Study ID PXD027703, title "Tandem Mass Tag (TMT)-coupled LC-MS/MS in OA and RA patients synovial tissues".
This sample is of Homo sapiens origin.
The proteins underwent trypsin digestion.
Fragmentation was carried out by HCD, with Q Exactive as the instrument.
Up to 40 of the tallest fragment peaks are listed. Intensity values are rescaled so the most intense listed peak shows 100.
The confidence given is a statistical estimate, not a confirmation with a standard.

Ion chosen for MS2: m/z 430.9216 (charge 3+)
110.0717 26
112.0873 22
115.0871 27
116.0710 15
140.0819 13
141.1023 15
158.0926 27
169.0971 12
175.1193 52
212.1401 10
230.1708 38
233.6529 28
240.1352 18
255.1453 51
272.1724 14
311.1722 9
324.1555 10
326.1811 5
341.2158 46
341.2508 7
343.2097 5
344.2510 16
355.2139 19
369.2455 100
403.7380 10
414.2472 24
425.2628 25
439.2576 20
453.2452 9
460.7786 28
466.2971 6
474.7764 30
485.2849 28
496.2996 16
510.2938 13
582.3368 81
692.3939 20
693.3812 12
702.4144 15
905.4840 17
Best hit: (+229.16)-RPPEPAAAPR
ID confidence: 99%
Mods: a TMT 6/10/11-plex tag on the N-terminus
Chemical formula: C54[13C]4H96N17[15N]O15
Matched intensity: 62%
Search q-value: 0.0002
Protein's organism: Homo sapiens
Explained peaks:
110.0717 26 unknown
112.0873 22 immonium R-17
115.0871 27 unknown
116.0710 15 unknown
140.0819 13 unknown
141.1023 15 PA-28 internal
158.0926 27 y1-17
169.0971 12 PA internal
175.1193 52 y1
212.1401 10 unknown
230.1708 38 cleaved tag
233.6529 28 b2-17^2
240.1352 18 PAA internal
255.1453 51 y2-17
272.1724 14 y2
311.1722 9 PAAA internal
324.1555 10 PPE internal
326.1811 5 y3-17
341.2158 46 unknown
341.2508 7 unknown
343.2097 5 y3
344.2510 16 unknown
355.2139 19 b4^2
369.2455 100 unknown
403.7380 10 b5^2
414.2472 24 y4
425.2628 25 unknown
439.2576 20 b6^2
453.2452 9 y9^2
460.7786 28 unknown
466.2971 6 b2-17
474.7764 30 b7^2
485.2849 28 y5
496.2996 16 unknown
510.2938 13 b8^2
582.3368 81 y6
692.3939 20 b4-17
693.3812 12 unknown
702.4144 15 unknown
905.4840 17 y9